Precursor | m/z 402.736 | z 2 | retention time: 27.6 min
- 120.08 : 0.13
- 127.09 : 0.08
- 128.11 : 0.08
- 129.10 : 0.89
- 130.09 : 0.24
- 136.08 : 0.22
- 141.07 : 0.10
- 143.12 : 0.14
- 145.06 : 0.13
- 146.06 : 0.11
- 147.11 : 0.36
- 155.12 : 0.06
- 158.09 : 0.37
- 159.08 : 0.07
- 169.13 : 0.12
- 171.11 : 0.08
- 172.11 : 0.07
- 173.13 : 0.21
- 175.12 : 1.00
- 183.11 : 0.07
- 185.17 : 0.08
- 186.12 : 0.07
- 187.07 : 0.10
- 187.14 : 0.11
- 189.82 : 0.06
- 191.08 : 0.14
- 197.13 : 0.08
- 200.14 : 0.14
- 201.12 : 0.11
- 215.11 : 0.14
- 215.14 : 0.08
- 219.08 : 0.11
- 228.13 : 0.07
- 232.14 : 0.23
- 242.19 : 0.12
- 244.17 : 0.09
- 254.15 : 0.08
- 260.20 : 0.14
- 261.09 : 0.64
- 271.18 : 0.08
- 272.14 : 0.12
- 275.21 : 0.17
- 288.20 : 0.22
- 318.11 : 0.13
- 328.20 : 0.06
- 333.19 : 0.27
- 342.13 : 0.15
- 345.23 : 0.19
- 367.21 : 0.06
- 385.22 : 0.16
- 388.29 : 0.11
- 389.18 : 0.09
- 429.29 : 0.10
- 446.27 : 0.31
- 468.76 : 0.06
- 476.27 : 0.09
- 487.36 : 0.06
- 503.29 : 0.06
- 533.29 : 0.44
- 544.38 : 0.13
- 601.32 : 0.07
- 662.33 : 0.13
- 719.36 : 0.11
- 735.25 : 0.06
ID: (+42.01)-M(+15.99)AGVLKK, very strong
Molecular formula: C35H65N9O10S; Calculated monoisotopic mass: 803.4575 Da; Explained intensity: 26%; Species: Homo sapiens
Ions assigned:
y1-H2O 129.10
y1-NH3 130.09
y1 147.11
b2 261.09
y2 275.21
b3 318.11
y3 388.29
y4 487.36
y5 544.38

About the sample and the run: Sample species: Homo sapiens. The sample: strain: HEK293T; material: cells; genotype: SFB tag knock-in at endogenous RIF1 N-terminus; treatment: bait: SFB-RIF1; extract: soluble fraction, tandem affinity purification. Proteins were proteolysed with trypsin. Fragment spectra were generated by HCD and measured on Q Exactive HF.